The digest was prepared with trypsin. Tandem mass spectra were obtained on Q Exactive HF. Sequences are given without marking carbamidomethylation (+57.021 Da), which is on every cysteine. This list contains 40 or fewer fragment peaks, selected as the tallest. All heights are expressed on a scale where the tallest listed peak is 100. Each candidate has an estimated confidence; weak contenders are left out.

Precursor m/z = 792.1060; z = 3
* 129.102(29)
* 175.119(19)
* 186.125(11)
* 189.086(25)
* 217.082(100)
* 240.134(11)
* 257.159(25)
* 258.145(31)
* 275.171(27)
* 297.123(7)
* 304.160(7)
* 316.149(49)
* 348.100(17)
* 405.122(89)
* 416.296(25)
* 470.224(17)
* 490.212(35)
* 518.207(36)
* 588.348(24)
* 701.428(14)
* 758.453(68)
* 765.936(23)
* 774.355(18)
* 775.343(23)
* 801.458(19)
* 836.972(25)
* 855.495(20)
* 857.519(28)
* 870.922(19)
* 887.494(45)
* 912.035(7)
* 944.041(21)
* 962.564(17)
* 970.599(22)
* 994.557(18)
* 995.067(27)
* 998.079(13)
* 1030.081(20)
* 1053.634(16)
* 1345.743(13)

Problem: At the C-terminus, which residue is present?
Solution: R = arginine.

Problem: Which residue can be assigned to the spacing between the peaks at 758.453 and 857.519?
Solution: They sit 99.066 apart, and that matches valine (V) (residue mass 99.068).

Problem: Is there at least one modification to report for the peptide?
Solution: Yes, it bears oxidation on M14.

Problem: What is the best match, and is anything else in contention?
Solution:
* SEVATLTAAGKEVM(ox)LVGIGDKIR [almost certain, 99%]

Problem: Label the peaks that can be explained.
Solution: 175.12 is y1, 416.30 is y3, 588.35 is y5, 701.43 is y6, 758.45 is y7, 857.52 is y8, 970.60 is y9, 1345.74 is y12, 765.94 is y14^2, 801.46 is y15^2, 836.97 is y16^2, 887.49 is y17^2, 944.04 is y18^2, 994.56 is y19^2, 1030.08 is y20^2, 217.08 is b2, 316.15 is b3, 257.16 is y4-18^2, 1053.63 is y10-64, 855.50 is y17-64^2, 912.04 is y18-64^2, 962.56 is y19-64^2, 998.08 is y20-64^2, 470.22 is b5-18, 189.09 is a2, 186.13 is int(GK), 240.13 is int(KE-18), 258.15 is int(KE), 995.07 is y19^2 isotope

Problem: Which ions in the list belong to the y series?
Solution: y1, y3, y5, y6, y7, y8, y9, y12, y14, y15, y16, y17, y18, y19 and y20.

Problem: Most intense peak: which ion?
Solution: The peak at m/z 217.082 belongs to b2, i.e. the first 2 residues (SE), charge 1+.